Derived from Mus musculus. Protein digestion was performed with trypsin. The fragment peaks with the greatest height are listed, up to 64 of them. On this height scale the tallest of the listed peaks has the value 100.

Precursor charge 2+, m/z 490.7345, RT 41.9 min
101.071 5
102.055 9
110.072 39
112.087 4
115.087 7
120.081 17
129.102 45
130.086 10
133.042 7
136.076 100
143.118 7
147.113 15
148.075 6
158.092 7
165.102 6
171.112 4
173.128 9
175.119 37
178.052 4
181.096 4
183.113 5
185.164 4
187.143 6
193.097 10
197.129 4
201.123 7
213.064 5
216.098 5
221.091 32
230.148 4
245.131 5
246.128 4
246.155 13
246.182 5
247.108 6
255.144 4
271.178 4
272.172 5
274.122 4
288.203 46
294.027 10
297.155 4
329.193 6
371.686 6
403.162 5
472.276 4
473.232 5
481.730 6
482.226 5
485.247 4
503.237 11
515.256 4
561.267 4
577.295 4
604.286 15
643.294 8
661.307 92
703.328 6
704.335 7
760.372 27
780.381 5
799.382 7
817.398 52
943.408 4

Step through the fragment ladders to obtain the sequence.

Precursor at m/z 490.7345 and 2+, hence neutral mass 979.454 Da.

For the y series, read from the C-terminus and start from water plus a proton (19.018):
y1 175.119: +156.101 = R
y2 272.172: +97.053 = P
y3 329.193: +57.021 = G
y? 503.237: +174.044 = a gap that this step does not resolve
y? 604.286: +101.049 = T
y? 661.307: +57.021 = G
y? 760.372: +99.065 = V
y? 817.398: +57.026 = G
Beyond the last y ion, up to the whole peptide (MH+): 163.06 = Y

Partial sequence: YGVGT<gap 174.044>GPR.

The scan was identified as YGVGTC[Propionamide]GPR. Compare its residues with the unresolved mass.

C[Propionamide] accounts for the 174.044 gap (calc. 174.046).
Whole peptide: calculated 979.455 Da, measured 979.454.

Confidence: highly likely
Marked peaks:
  112.087 Imm-R-NH3
  136.076 Imm-Y
  158.092 y1-NH3
  175.119 y1
  193.097 a2
  221.091 b2
  255.144 y2-NH3
  272.172 y2
  329.193 y3
  371.686 y7-H2O++
  481.730 precursor-H2O++
  482.226 precursor-NH3++
  503.237 y4
  604.286 y5
  643.294 y6-H2O
  661.307 y6
  760.372 y7
  799.382 y8-H2O
  817.398 y8